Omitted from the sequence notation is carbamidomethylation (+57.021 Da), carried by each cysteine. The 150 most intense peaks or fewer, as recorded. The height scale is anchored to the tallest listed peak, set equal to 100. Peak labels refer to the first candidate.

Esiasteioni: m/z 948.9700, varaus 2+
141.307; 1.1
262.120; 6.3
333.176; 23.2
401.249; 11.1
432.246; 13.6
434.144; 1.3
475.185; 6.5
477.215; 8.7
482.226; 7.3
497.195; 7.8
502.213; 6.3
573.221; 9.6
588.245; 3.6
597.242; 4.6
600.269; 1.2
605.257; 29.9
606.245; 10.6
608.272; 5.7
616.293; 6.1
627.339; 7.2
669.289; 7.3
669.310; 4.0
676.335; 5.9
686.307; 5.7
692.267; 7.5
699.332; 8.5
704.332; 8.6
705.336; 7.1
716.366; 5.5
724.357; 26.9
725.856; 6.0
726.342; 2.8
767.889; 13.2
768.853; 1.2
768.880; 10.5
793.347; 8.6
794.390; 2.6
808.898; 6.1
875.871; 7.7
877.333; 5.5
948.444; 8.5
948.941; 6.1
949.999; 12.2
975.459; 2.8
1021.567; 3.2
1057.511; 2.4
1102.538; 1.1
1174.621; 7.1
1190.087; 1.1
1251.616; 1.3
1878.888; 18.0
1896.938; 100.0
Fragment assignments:
  333.176 y(3)
  432.246 y(4)
  724.357 y(6)
  1021.567 y(9)
  767.889 y(14)^2+
  477.215 b(4)
  605.257 b(5)
  704.332 b(6)
  975.459 b(9)
  588.245 b(5)-17
  1057.511 b(10)-17
  1896.938 precursor
  705.336 b(6) iso1
Proposed sequence: NTFNQVGDVVVYEVEGK [98%]
Calculated monoisotopic mass: 1895.9265 Da | Error: -0.6 ppm | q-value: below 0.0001 | Protein match: Signal peptidase complex catalytic subunit SEC11 (SEC11, P15367) | Residues the ladder does not order: N1-F3, G7-D8, Y12-E13, E15-K17

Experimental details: In terms of species, the sample is from Saccharomyces cerevisiae. Sample conditions: strain: BY4741; material: isolated vacuoles; genotype: wild type; time: stationary phase. The digestion used trypsin.